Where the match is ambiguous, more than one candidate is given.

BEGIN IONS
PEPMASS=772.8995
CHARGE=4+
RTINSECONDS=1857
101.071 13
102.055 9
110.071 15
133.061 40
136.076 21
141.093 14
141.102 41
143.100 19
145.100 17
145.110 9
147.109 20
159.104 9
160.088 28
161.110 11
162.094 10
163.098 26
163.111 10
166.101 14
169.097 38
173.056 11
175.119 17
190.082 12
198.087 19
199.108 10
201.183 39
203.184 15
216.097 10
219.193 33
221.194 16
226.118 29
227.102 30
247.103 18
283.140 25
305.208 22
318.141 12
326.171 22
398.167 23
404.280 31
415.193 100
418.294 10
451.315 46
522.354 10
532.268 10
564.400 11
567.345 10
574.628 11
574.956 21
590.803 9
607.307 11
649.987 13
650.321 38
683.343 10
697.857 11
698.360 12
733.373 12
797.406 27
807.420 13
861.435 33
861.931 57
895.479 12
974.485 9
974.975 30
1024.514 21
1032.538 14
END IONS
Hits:
1) (itraq8)-VYAGAEHPHQAQQ(deam)PEVLAINTIPAGGN picked at isotope +1	65%
2) (itraq8)-VYAGAEHPHQAQQPEVLAIN(deam)TIPAGGN picked at isotope +1	15%
3) (itraq8)-VYAGAEHPHQAQQ(deam)PEVLAIN(deam)TIPAGGN	5%
From protein: Large ribosomal subunit protein uL13 (rplM, B0JY35)
Assigned peaks, assuming the first: 101.07 immonium Q, 102.06 immonium E, 110.07 immonium H, 133.06 y1, 136.08 immonium Y, 141.10 int(PA-CO), 169.10 int(PA), 173.06 y2-NH3, 190.08 y2, 198.09 int(NT-H2O), 199.11 int(Q(deam)P-CO), 216.10 int(NT), 226.12 int(PAG), 227.10 int(Q(deam)P), 247.10 y3, 283.14 int(PAGG), 318.14 y4, 326.17 int(PEV), 398.17 y5-NH3, 404.28 b1, 415.19 y5, 567.35 b2, 574.96 b13(3+), 607.31 b14(3+), 650.32 b15(3+), 683.34 b16(3+), 697.86 b10(2+), 698.36 b10(2+) 13C, 733.37 b11(2+), 797.41 b12(2+), 861.93 b13(2+), 895.48 b6, 974.98 b15(2+), 1024.51 b16(2+), 1032.54 b7

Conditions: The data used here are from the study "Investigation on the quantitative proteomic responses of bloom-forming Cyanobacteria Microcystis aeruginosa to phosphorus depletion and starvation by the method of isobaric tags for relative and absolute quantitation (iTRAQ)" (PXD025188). Sample species: Microcystis aeruginosa. Peptides were generated by digestion with trypsin. Instrument used: Q Exactive HF. Fragmentation used: HCD.